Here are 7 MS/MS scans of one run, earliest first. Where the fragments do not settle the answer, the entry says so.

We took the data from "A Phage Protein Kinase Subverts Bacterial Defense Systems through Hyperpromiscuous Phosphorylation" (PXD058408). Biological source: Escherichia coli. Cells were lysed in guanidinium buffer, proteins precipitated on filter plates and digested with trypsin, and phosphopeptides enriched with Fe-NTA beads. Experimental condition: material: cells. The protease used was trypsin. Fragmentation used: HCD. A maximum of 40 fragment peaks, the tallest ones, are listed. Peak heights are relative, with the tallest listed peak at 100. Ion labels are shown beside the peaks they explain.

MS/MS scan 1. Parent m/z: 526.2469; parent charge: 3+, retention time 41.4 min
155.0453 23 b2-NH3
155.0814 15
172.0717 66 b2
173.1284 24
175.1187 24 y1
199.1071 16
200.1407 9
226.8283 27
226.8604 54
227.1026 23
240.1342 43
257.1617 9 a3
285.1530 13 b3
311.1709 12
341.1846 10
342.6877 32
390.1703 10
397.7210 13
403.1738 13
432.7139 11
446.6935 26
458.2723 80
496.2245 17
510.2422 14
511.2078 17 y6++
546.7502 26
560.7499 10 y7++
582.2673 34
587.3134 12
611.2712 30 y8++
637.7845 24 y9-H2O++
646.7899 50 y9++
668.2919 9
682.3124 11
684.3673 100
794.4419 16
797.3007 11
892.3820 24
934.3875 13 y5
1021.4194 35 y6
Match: GNIATVSHC[+305.0682]ITR (prob. 85%); something unlisted (prob. 15%)
Precursor error: +3.5 ppm
Bonds covered: 7 of 11
Precursor neutral mass: 1575.719 Da

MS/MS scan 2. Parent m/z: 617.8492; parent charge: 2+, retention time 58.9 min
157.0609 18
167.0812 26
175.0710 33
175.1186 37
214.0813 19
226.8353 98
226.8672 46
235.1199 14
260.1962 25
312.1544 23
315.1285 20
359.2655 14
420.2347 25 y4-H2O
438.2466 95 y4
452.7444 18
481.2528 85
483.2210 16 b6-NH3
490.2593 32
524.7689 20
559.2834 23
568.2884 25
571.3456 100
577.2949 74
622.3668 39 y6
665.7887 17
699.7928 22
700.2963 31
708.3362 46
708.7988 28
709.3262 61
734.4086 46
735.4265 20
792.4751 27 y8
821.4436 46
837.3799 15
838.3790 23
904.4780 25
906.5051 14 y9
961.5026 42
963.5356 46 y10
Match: TGIGNGIAIPHGK (prob. 90%)
Precursor error: +0.7 ppm
Bonds covered: 5 of 12
Precursor neutral mass: 1233.684 Da

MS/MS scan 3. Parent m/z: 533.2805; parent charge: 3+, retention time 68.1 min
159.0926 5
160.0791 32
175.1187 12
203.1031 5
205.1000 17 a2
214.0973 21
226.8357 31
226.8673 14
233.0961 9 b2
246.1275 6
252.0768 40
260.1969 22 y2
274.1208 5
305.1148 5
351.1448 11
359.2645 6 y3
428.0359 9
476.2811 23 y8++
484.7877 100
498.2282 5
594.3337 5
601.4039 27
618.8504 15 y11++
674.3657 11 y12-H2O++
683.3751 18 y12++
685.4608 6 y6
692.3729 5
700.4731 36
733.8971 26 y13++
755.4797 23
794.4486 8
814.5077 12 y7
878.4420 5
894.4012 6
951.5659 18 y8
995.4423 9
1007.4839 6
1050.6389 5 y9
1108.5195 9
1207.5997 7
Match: MTEGEVHEVNIVLK (prob. 99%)
Precursor error: +1.0 ppm
Bonds covered: 9 of 13
Precursor neutral mass: 1596.820 Da

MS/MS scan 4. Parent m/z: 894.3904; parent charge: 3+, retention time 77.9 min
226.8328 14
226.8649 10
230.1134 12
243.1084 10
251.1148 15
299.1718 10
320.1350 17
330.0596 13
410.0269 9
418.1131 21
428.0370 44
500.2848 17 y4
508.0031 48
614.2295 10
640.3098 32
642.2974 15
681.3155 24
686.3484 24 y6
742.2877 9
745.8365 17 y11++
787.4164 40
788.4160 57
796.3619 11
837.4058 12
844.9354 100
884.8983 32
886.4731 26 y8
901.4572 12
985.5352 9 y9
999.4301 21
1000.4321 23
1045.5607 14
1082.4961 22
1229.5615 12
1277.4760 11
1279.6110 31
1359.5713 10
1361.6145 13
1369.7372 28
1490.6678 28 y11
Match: SNQNTC[+57.0215]INQMPC[+305.0682]VSLGEPVER (prob. 40%); something unlisted (prob. 60%)
Precursor neutral mass: 2680.149 Da

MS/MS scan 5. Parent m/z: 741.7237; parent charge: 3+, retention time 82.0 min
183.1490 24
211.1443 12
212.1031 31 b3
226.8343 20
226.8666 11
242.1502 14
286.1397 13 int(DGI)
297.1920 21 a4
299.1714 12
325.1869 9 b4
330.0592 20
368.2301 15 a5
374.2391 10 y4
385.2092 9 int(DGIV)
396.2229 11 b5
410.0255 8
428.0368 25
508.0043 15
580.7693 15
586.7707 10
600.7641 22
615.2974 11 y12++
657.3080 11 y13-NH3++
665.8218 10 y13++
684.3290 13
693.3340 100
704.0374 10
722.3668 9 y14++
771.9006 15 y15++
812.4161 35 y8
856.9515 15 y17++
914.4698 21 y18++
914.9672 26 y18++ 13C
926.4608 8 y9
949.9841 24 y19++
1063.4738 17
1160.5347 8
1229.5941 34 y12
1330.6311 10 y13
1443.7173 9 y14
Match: GGPLADGIVITPS[-18.0106]HNPPEDGGIK (prob. 85%); something unlisted (prob. 15%)
Precursor error: +7.2 ppm
Bonds covered: 11 of 22
Precursor neutral mass: 2222.149 Da

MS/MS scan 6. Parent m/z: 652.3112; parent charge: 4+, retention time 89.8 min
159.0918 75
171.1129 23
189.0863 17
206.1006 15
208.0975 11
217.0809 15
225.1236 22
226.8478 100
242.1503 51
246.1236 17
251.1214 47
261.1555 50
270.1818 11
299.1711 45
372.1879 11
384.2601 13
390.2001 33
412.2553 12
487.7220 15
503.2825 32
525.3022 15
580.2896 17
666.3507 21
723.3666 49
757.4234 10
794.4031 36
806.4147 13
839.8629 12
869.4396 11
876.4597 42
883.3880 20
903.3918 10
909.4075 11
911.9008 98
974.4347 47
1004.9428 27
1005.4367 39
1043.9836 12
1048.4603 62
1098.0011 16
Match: no confident match
Precursor neutral mass: 2605.216 Da

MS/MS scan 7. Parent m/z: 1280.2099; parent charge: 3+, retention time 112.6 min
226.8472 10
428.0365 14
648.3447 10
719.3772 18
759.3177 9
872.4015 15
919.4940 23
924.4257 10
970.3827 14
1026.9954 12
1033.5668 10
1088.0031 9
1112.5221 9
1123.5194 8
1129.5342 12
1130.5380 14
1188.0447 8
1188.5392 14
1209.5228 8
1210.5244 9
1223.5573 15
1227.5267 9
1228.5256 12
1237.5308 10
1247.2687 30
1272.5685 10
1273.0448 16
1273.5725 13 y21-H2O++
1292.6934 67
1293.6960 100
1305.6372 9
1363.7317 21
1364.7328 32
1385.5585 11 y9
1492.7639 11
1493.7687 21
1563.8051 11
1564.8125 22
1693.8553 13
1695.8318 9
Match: GVGGDDDANMETIIYEGYGPGGTAIMIEC[+305.0682]LSDNR (prob. 30%); something unlisted (prob. 70%)
Precursor neutral mass: 3837.608 Da